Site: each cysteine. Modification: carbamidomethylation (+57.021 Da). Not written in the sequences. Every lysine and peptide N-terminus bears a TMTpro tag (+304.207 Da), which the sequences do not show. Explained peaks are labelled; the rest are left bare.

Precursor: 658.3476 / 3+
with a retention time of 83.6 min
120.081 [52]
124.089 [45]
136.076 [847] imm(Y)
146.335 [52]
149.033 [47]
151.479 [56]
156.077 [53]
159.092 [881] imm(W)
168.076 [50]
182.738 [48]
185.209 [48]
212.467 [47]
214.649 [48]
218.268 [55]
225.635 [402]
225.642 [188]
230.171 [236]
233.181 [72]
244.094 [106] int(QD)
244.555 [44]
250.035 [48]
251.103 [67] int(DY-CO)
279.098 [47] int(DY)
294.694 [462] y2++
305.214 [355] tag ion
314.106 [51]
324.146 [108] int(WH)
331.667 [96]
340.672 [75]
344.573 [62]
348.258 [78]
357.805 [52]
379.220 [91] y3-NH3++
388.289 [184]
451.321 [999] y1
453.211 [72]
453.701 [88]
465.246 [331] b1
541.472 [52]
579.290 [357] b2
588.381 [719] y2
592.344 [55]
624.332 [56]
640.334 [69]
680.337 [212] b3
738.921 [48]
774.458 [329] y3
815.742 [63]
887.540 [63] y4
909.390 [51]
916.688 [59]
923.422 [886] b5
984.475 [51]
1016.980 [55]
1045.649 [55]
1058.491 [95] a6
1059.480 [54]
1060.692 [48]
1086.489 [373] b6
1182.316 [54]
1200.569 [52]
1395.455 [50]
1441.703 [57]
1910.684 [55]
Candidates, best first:
1. CNTQDYIWHK - 0.99
Modifications: only the fixed ones; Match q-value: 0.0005; Protein match: Chondroitin sulfate proteoglycan 5 (Cspg5, Q9ERQ6); Residues: 404-413; Organism: Rattus norvegicus

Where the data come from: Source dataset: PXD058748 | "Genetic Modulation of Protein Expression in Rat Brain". The sample analysed here came from Rattus norvegicus. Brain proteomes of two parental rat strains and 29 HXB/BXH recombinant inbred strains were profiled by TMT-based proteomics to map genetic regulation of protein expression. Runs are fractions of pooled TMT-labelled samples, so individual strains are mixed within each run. Recorded for this sample: material: whole brain. Digest: trypsin. The fragmentation method was HCD, and the measurements were made on Orbitrap Fusion.